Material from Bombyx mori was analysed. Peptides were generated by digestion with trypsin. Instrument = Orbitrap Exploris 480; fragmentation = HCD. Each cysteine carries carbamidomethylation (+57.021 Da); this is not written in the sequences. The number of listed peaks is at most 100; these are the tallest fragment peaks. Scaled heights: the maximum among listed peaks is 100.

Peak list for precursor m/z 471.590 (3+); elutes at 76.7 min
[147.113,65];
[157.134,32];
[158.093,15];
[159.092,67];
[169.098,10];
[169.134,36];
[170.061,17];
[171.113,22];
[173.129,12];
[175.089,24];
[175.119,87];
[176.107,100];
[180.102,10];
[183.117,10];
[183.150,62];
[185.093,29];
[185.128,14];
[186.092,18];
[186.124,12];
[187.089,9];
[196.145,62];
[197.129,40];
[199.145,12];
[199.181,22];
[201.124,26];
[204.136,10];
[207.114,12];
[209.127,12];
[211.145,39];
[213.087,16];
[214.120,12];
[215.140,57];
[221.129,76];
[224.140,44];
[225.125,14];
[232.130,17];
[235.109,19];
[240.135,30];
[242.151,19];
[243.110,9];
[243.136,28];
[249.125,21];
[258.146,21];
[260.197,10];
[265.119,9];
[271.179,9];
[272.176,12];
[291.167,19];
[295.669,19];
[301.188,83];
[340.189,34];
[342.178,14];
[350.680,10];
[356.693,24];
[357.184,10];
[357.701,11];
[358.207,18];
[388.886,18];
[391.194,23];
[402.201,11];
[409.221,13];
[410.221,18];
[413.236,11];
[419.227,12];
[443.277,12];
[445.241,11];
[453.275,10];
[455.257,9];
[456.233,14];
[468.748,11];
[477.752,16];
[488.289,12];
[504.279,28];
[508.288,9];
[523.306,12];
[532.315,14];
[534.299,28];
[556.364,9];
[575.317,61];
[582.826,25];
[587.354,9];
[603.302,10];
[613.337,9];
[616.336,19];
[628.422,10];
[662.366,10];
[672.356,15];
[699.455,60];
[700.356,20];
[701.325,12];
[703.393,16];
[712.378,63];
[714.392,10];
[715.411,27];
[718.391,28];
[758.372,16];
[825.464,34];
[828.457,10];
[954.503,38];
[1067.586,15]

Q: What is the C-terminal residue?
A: R (arginine).

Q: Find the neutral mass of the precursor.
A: Neutral mass = 3 × (m/z − 1.00728) = 1411.748 Da.

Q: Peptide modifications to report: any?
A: No, nothing to report.

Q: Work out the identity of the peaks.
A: y1-NH3 (158.093); y1 (175.119); a2 (221.129); b2 (249.125); int(PLE) (340.189); y6^2 (356.693); y10^3 (388.886); y3 (391.194); int(HAIS) (409.221); y7^2 (413.236); int(PLEL) (453.275); y8-H2O^2 (468.748); y8^2 (477.752); y4 (504.279); y9^2 (534.299); y5 (575.317); y10^2 (582.826); y6 (712.378); y7 (825.464); y8 (954.503); y9 (1067.586)

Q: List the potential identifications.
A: FTPLELHAISER (firm)